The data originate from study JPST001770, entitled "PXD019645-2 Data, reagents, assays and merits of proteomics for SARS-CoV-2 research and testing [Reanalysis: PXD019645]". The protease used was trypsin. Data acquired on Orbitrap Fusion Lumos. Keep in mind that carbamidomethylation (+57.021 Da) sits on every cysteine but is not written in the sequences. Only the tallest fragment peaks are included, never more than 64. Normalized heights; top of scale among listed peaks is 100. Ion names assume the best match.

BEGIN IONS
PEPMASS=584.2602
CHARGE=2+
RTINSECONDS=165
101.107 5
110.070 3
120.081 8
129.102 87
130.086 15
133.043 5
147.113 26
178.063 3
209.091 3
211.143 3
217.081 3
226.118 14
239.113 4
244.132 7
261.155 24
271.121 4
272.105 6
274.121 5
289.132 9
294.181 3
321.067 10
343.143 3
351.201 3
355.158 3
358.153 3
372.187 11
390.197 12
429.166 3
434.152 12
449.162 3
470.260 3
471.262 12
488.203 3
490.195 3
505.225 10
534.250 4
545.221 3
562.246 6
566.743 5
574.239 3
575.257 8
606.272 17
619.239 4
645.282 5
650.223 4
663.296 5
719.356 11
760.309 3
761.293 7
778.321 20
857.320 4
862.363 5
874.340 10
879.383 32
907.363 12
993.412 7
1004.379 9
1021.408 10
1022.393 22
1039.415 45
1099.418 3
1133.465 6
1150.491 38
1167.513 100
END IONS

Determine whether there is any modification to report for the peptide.
No modification to report.

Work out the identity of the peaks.
1167.513 = prec, 129.102 = y1-H2O, 1039.415 = y8, 879.383 = y7, 147.113 = y1, 261.155 = y2, 1022.393 = y8-NH3, 778.321 = b6, 606.272 = y5, 130.086 = y1-NH3, 907.363 = b7, 434.152 = int CCL, 390.197 = y3, 372.187 = y3-H2O, 719.356 = y6, 505.225 = y4, 1021.408 = b8, 321.067 = int CC, 289.132 = b2, 1004.379 = b8-NH3, 575.257 = prec-H2O^2, 244.132 = y2-NH3, 993.412 = a8, 761.293 = b6-NH3, 272.105 = b2-NH3, 562.246 = b4, 274.121 = int CL, 101.107 = a1, 663.296 = b5, 645.282 = b5-H2O, 133.043 = immonium C(cam), 862.363 = y7-NH3, 271.121 = b2-H2O, 534.250 = a4, 490.195 = int CLTD, 449.162 = b3, 488.203 = y4-NH3, 545.221 = b4-NH3, 217.081 = int TD, 760.309 = b6-H2O

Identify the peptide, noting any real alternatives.
KCCLTDENK - high

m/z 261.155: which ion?
The identity of the m/z 261.155 peak is y2: the last 2 residues (NK), charge 1+.

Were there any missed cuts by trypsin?
The sequence shows 1: after K1.